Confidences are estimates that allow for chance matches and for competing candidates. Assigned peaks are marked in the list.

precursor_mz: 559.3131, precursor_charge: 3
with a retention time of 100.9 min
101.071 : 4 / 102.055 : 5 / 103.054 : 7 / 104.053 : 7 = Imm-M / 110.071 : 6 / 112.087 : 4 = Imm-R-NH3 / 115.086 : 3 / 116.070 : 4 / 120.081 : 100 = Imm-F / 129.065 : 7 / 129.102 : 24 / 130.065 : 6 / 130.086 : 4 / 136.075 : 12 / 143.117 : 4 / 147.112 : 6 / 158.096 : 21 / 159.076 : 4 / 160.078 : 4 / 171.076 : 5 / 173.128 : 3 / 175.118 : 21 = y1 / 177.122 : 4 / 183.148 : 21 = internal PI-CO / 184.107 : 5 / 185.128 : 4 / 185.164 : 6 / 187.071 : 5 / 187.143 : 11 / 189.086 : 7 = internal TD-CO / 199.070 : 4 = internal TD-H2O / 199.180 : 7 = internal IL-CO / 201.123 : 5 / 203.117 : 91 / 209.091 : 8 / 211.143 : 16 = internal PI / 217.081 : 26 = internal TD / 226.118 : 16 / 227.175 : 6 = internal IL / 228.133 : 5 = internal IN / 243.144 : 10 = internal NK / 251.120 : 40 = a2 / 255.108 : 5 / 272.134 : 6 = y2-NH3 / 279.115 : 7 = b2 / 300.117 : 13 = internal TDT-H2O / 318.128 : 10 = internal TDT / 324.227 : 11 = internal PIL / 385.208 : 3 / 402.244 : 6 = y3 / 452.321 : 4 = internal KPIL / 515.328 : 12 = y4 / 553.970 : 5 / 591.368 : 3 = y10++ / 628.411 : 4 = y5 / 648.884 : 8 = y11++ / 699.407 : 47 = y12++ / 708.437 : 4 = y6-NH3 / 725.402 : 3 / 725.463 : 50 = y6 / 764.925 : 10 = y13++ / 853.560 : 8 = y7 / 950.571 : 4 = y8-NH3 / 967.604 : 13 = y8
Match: FMTDTINKPILLNR
Reliability: 99%
Competing matches: n/a
Modified residues: none; Molecular formula: C75H126N20O21S; Monoisotopic mass: 1674.9127 Da; Error: +2.8 ppm; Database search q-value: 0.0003; Precursor neutral mass: 1674.917 Da; Order not fixed by the main ion series: T5-I6, L12-N13

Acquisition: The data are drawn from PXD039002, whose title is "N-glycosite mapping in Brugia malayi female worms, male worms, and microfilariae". The sample material stems from Brugia malayi. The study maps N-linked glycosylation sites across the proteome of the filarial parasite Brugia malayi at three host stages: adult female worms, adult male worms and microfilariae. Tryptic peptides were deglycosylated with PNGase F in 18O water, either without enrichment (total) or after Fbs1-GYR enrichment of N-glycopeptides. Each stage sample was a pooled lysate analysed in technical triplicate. Sample conditions: material: microfilariae; time: microfilariae; treatment: PNGase F deglycosylation in 18O water; extract: total tryptic peptides (no enrichment). Digestion enzyme: trypsin. Note that the data were acquired on Q Exactive with HCD fragmentation.